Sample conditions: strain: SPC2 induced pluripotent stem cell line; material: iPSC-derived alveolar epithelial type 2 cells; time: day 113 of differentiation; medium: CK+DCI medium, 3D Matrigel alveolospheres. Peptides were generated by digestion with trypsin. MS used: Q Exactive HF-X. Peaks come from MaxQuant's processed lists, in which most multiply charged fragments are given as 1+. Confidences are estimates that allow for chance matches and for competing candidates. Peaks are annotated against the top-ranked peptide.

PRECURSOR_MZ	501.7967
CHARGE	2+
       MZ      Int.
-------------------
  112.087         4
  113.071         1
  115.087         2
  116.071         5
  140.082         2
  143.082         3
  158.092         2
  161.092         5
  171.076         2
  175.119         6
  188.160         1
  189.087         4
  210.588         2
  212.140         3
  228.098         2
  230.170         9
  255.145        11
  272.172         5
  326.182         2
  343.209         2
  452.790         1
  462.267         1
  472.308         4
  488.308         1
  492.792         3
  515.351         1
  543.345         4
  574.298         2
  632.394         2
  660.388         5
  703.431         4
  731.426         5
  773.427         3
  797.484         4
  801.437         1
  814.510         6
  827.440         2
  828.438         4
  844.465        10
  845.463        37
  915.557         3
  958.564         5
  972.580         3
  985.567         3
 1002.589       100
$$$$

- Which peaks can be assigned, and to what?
  175.119 is y(1) | 272.172 is y(2) | 343.209 is y(3) | 814.510 is y(6) | 915.557 is y(7) | 189.087 is b(2) | 660.388 is b(5) | 731.426 is b(6) | 158.092 is y(1)-17 | 255.145 is y(2)-17 | 326.182 is y(3)-17 | 797.484 is y(6)-17 | 171.076 is b(2)-18 | 228.098 is b(3)-18 | 161.092 is a(2) | 632.394 is a(5) | 703.431 is a(6) | 492.792 is p-18(2+) | 1002.589 is p | 472.308 is int(GGK(tmt)) | 543.345 is int(GGK(tmt)A) | 112.087 is immonium R-17 | 230.170 is intact tag

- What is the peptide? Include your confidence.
  STGGK(tmt)APR
Posterior probability: 0.99

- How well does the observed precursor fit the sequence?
  The calculated m/z comes out at 501.7983, for an error of -3.2 ppm.

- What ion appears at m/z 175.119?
  The identity of the m/z 175.119 peak is y(1): the last residue (R), charge 1+.

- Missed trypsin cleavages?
  1, on the C-terminal side of K5.

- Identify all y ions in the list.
  y1, y2, y3, y6 and y7.